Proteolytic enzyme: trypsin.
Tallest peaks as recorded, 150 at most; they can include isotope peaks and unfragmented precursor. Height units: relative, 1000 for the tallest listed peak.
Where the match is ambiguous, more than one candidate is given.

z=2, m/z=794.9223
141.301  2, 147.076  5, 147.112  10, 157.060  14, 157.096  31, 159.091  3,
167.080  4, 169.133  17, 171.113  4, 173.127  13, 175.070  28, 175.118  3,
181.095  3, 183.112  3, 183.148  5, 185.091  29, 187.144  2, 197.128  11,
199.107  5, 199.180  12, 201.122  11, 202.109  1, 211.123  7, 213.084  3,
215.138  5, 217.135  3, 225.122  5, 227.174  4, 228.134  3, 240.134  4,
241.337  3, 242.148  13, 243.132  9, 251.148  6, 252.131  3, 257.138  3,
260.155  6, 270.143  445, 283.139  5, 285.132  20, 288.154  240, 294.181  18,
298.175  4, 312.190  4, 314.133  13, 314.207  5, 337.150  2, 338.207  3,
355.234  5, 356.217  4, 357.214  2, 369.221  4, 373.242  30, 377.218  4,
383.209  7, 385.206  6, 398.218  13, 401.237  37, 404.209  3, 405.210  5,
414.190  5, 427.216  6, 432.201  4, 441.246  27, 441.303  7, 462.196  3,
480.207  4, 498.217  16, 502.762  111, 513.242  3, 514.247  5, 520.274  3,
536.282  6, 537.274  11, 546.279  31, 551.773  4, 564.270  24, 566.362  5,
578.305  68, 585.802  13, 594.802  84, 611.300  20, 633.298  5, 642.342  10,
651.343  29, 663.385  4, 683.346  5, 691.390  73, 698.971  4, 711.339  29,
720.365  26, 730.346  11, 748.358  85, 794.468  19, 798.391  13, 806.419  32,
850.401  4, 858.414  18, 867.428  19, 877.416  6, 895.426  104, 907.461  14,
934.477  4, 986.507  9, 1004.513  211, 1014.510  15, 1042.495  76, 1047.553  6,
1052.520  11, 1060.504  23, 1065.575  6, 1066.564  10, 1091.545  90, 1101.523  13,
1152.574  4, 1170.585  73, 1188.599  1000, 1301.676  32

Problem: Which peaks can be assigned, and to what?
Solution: 147.08 = a2 | 147.11 = y1 | 157.06 = b2-H2O | 157.10 = internal-PS-CO | 167.08 = internal-PS-H2O | 171.11 = internal-PT-CO | 173.13 = internal-SL-CO | 175.07 = b2 | 181.10 = internal-PT-H2O | 183.11 = internal-SL-H2O | 185.09 = internal-PS | 199.11 = internal-PT | 199.18 = internal-LL-CO | 201.12 = internal-SL | 227.17 = internal-LL | 251.15 = internal-LH | 257.14 = internal-HF-CO | 260.16 = a3 | 270.14 = b3-H2O | 285.13 = internal-HF | 288.15 = b3 | 294.18 = y2 | 298.18 = internal-LPS | 314.13 = internal-PTD | 314.21 = internal-SLL | 373.24 = a4 | 398.22 = internal-LHF | 401.24 = b4 | 427.22 = internal-PTDL | 432.20 = internal-HFF | 441.25 = y3 | 498.22 = internal-PSPTD | 502.76 = y8++ | 513.24 = internal-DLHF | 537.27 = y9-H2O++ | 546.28 = y9++ | 564.27 = internal-PTDLH | 578.31 = y4 | 585.80 = y10-H2O++ | 594.80 = y10++ | 611.30 = internal-PSPTDL | 642.34 = y11-H2O++ | 651.34 = y11++ | 691.39 = y5 | 711.34 = internal-PTDLHF | 806.42 = y6 | 907.46 = y7 | 986.51 = y8-H2O | 1004.51 = y8 | 1091.55 = y9 | 1170.59 = y10-H2O | 1188.60 = y10 | 1301.68 = y11

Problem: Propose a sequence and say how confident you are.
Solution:
1) SSLLPSPTDLHFFK | 99%

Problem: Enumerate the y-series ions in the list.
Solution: y1, y2, y3, y4, y5, y6, y7, y8, y9, y10 and y11.

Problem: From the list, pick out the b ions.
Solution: b2, b3 and b4.

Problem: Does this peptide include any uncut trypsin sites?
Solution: No.

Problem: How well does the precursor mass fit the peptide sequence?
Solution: Theoretical m/z 794.9221; mass error +0.2 ppm.